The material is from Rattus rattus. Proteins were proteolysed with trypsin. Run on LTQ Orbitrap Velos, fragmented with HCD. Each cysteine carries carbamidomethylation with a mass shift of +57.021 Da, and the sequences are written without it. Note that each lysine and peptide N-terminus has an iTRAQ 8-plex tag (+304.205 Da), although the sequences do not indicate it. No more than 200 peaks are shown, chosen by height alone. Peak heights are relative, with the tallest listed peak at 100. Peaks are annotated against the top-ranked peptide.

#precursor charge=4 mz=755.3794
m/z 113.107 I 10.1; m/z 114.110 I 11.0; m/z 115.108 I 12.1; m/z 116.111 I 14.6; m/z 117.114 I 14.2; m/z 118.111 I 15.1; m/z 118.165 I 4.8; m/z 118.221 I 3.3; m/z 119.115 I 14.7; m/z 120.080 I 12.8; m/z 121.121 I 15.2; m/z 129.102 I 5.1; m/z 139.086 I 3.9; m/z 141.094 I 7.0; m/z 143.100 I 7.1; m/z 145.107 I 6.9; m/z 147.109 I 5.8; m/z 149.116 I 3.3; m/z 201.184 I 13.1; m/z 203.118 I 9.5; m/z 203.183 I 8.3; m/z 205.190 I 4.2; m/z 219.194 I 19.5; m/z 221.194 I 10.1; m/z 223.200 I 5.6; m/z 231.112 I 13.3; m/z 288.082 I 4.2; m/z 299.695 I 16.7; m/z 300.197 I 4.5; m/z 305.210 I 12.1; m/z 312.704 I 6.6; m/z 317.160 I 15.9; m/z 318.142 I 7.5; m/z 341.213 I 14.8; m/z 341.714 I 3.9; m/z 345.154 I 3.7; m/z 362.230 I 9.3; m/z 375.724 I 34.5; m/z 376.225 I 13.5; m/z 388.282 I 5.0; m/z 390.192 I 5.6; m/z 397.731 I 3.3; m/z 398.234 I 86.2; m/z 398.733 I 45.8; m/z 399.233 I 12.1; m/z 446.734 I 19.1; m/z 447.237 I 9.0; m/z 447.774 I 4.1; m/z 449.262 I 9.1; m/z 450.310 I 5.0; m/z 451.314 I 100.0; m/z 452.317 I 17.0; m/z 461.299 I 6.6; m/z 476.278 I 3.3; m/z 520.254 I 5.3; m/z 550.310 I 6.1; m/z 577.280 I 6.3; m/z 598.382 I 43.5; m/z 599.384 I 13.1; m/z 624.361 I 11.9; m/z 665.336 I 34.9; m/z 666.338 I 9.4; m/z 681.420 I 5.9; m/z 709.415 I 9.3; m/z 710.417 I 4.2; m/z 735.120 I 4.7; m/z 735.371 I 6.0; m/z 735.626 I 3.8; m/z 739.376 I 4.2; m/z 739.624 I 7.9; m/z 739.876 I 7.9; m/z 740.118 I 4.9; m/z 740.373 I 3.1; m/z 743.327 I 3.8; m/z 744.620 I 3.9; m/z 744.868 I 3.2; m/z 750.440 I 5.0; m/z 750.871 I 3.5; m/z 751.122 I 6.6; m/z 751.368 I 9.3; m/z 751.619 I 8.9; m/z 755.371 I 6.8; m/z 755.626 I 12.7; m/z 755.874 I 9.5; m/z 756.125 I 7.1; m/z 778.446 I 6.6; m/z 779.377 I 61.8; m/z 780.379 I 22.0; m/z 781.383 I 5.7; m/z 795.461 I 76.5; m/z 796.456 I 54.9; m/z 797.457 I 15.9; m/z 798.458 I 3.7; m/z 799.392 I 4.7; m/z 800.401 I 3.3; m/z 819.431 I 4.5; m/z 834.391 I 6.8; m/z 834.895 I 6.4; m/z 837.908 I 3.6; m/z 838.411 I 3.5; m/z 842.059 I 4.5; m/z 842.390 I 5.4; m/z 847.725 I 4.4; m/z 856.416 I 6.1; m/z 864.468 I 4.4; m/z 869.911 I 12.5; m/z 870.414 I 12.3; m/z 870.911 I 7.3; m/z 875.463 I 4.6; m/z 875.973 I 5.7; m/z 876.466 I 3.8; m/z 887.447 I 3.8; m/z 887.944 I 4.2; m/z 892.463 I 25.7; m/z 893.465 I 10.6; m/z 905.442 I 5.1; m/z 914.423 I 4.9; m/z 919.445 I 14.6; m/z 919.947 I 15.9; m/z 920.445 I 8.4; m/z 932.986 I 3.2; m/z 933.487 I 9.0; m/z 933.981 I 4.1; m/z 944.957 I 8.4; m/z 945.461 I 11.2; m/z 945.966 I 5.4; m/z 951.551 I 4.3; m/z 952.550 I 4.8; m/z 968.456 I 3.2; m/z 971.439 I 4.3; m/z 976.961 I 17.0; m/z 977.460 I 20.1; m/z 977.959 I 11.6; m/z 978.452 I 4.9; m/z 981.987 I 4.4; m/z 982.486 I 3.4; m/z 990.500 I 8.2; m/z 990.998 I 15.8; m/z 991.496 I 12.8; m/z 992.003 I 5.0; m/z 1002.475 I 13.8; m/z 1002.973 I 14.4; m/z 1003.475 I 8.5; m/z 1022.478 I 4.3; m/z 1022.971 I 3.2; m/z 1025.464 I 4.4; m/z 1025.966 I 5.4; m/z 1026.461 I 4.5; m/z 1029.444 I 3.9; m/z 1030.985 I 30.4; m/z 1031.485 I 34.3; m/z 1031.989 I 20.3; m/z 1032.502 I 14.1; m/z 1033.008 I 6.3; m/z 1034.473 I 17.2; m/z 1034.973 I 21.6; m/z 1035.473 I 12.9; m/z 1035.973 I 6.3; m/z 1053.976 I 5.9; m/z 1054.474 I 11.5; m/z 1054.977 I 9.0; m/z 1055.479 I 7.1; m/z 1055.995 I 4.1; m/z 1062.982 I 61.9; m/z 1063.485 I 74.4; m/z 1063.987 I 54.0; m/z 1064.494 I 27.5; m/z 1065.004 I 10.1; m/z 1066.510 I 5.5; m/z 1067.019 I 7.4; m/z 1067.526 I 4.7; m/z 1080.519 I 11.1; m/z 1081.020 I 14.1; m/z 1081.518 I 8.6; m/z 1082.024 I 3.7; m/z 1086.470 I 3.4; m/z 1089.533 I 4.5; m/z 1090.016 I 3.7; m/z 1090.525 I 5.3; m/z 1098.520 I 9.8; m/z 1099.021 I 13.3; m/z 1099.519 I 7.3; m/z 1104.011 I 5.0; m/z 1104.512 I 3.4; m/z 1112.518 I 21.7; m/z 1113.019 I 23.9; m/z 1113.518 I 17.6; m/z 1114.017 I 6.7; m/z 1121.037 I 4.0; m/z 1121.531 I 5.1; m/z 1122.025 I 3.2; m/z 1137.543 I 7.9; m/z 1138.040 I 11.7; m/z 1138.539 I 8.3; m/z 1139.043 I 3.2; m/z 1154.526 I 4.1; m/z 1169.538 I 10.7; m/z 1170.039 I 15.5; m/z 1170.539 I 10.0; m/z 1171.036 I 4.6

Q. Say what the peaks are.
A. y1 +K = 451.314, y2 +F = 598.382, y2++ = 299.695, y3 +T[Dehydrated] = 681.420, y3++ = 341.213, y4 +N = 795.461, y4++ = 398.234, y5++ +V = 447.774, y6 +G = 951.551, y6++ = 476.278, y13++ = 875.463, y14++ +D = 932.986, y15++ +D = 990.500, b1 +G = 362.230, b2 +S = 449.262, b3 +T = 550.310, b4 +D = 665.336, b5 +N = 779.377, b6 +L = 892.463, b8 +M[Oxidation]D = 1154.526, b12++ = 834.391, b13++ +A = 869.911, b14++ +V = 919.445, b15++ +D = 976.961, b16++ +D = 1034.473, b17++ +G = 1062.982, b18++ +V = 1112.518, b19++ +N = 1169.538, y15-NH3++ = 981.987, b7-NH3 = 1022.478, b8-CH4SO = 1090.525, b16-H2O++ = 1025.464, b17-H2O++ = 1053.976, b17-NH3++ = 1054.474, b18-NH3++ = 1104.011, a6 = 864.468, precursor-CH4SO++++ = 739.376, precursor-H2O++++ = 750.871, precursor-NH3++++ = 751.122, precursor++++ = 755.371, internal T[Dehydrated]F-CO = 203.118, internal T[Dehydrated]F = 231.112, internal DDG = 288.082, internal NT[Dehydrated]F = 345.154, internal IER = 399.233, whole tag = 305.210, reporter ion = 113.107, reporter ion = 114.110, reporter ion = 115.108, reporter ion = 116.111, reporter ion = 117.114, reporter ion = 118.111, reporter ion = 119.115, reporter ion = 121.121, y2++ M+1 = 300.197, y3++ M+1 = 341.714, y4++ M+1 = 398.733, y1 M+1 = 452.317, y2 M+1 = 599.384, b4 M+1 = 666.338, precursor-CH4SO++++ M+1 = 739.624, precursor-CH4SO++++ M+2 = 739.876, precursor-CH4SO++++ M+3 = 740.118, precursor-NH3++++ M+1 = 751.368, precursor-NH3++++ M+2 = 751.619, precursor++++ M+1 = 755.626, precursor++++ M+2 = 755.874, precursor++++ M+3 = 756.125, b5 M+1 = 780.379, b5 M+2 = 781.383, y4 M+1 = 796.456, y4 M+2 = 797.457, y4 M+3 = 798.458, b12++ M+1 = 834.895, b13++ M+1 = 870.414, b13++ M+2 = 870.911, y13++ M+1 = 875.973, y13++ M+2 = 876.466, b6 M+1 = 893.465, b14++ M+1 = 919.947, b14++ M+2 = 920.445, y6 M+1 = 952.550, b15++ M+1 = 977.460, b15++ M+2 = 977.959, b15++ M+3 = 978.452, y15-NH3++ M+1 = 982.486, y15++ M+1 = 990.998, y15++ M+2 = 991.496, y15++ M+3 = 992.003, b16-H2O++ M+1 = 1025.966, b16-H2O++ M+2 = 1026.461, b16++ M+1 = 1034.973, b16++ M+2 = 1035.473, b16++ M+3 = 1035.973, b17-NH3++ M+1 = 1054.977, b17-NH3++ M+2 = 1055.479, b17-NH3++ M+3 = 1055.995, b17++ M+1 = 1063.485, b17++ M+2 = 1063.987, b17++ M+3 = 1064.494, b18-NH3++ M+1 = 1104.512, b18++ M+1 = 1113.019, b18++ M+2 = 1113.518, b18++ M+3 = 1114.017, b19++ M+1 = 1170.039, b19++ M+2 = 1170.539, b19++ M+3 = 1171.036

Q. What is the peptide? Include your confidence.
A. GSTDNLM[Oxidation]DDIERAVDDGVNT[Dehydrated]FK
Match confidence: high

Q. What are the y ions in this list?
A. y1, y2, y3, y4, y5, y6, y13, y14 and y15.